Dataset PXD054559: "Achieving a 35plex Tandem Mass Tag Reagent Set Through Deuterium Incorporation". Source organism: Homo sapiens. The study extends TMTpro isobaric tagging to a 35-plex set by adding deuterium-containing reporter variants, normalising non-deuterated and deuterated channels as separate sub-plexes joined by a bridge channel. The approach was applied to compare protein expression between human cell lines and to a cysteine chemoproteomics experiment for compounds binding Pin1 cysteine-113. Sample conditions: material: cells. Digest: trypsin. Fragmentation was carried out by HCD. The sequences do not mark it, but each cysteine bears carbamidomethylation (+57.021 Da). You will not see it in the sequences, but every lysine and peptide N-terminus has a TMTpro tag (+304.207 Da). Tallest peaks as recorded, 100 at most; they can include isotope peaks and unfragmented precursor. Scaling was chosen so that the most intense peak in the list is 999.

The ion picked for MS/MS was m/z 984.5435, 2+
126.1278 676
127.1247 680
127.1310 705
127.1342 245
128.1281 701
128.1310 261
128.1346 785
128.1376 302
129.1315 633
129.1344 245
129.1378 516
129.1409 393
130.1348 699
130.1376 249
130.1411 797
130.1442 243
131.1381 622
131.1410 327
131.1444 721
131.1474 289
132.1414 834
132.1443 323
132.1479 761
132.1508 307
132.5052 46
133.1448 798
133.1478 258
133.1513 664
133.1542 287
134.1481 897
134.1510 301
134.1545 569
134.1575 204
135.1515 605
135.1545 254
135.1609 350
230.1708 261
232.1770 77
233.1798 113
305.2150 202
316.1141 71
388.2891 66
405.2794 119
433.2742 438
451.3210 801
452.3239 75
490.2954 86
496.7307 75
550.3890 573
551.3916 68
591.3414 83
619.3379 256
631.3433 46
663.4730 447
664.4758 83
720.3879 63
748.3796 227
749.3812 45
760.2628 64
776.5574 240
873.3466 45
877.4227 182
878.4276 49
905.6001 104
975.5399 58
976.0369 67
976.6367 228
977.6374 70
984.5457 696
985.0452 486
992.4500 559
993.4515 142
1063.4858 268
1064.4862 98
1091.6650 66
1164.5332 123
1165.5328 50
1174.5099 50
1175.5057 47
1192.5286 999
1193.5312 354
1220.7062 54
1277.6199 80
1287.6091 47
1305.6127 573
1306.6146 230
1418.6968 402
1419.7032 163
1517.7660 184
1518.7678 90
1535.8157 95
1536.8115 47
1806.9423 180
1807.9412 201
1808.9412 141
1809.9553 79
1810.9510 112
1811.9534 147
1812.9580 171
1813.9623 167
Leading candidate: QGEEEDAEIIVK (0.99)
Mods: only the fixed ones; Calculated mass: 1967.0708 Da; Matched intensity: 93%; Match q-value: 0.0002; Source protein: Poly(U)-binding-splicing factor PUF60 (PUF60, Q9UHX1); Precursor neutral mass: 1967.072 Da
Annotated peaks: y1 +K = 451.3210, y2 +V = 550.3890, y3 +I = 663.4730, y4 +I = 776.5574, y5 +E = 905.6001, y6 +A = 976.6367, y7 +D = 1091.6650, y8 +E = 1220.7062, y11 +GEE = 1535.8157, b1 +Q = 433.2742, b2 +G = 490.2954, b3 +E = 619.3379, b4 +E = 748.3796, b5 +E = 877.4227, b6 +D = 992.4500, b7 +A = 1063.4858, b8 +E = 1192.5286, b9 +I = 1305.6127, b10 +I = 1418.6968, b11 +V = 1517.7660, b8-H2O = 1174.5099, b9-H2O = 1287.6091, a1 = 405.2794, a3 = 591.3414, a4 = 720.3879, a8 = 1164.5332, a9 = 1277.6199, parent-H2O++ = 975.5399, parent++ = 984.5457, GEE internal = 316.1141, whole tag = 305.2150, tag reporter = 126.1278, tag reporter = 127.1247, tag reporter = 127.1310, tag reporter = 127.1342, tag reporter = 128.1281, tag reporter = 128.1310, tag reporter = 128.1346, tag reporter = 128.1376, tag reporter = 129.1315, tag reporter = 129.1344, tag reporter = 129.1378, tag reporter = 129.1409, tag reporter = 130.1348, tag reporter = 130.1376, tag reporter = 130.1411, tag reporter = 130.1442, tag reporter = 131.1381, tag reporter = 131.1410, tag reporter = 131.1444, tag reporter = 131.1474, tag reporter = 132.1414, tag reporter = 132.1443, tag reporter = 132.1479, tag reporter = 132.1508, tag reporter = 133.1448, tag reporter = 133.1478, tag reporter = 133.1513, tag reporter = 133.1542, tag reporter = 134.1481, tag reporter = 134.1510, tag reporter = 134.1545, tag reporter = 134.1575, tag reporter = 135.1515, tag reporter = 135.1545, tag reporter = 135.1609, y1 13C = 452.3239, y2 13C = 551.3916, y3 13C = 664.4758, b4 13C = 749.3812, b5 13C = 878.4276, parent-H2O++ 13C = 976.0369, y6 13C = 977.6374, parent++ 13C = 985.0452, b6 13C = 993.4515, b7 13C = 1064.4862, a8 13C = 1165.5328, b8-H2O 13C = 1175.5057, b8 13C = 1193.5312, b9 13C = 1306.6146, b10 13C = 1419.7032, b11 13C = 1518.7678, y11 13C = 1536.8115